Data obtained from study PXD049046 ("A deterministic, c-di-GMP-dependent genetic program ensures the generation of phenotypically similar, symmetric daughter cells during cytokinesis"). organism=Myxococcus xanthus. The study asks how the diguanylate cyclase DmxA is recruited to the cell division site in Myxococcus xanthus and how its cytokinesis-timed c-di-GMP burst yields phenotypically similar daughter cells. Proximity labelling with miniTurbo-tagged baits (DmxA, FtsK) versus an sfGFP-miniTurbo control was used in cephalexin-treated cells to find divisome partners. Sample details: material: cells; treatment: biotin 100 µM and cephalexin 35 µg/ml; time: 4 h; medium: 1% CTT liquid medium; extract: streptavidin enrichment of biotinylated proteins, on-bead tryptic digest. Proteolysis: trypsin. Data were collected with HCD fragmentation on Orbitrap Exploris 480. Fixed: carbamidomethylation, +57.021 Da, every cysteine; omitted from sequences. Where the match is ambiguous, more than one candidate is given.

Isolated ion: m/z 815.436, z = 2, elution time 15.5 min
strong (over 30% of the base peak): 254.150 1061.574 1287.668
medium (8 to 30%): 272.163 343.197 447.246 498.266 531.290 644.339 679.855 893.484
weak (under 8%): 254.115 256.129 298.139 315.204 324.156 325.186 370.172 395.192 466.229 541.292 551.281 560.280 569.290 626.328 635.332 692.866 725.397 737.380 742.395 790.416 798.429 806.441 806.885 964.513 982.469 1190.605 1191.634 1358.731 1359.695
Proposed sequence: ATVAPEPAPAVQPEPR, 99%
Modifications: none
Molecular formula: C72H116N20O23
Bond coverage: 9 of 15
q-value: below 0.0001
Source protein: Vitamin B12-dependent ribonucleotide reductase (MXAN_2925, Q1D887)
Residues: 726-741
Neutral mass: 1628.857 Da
Peak labels: 1287.668 (y12), 1061.574 (y10), 254.150 (b3-H2O), 531.290 (y10^2+), 893.484 (y8), 644.339 (y12^2+), 343.197 (b4), 272.163 (b3), 447.246 (y8^2+), 679.855 (y13^2+), 498.266 (y4), 626.328 (y5), 395.192 (int(APEP)), 298.139 (int(APE)), 1190.605 (y11), 315.204 (a4), 964.513 (y9), 569.290 (b6), 325.186 (b4-H2O), 725.397 (y6), 635.332 (y12-H2O^2+), 324.156 (int(PEP)), 551.281 (b6-H2O), 737.380 (b8)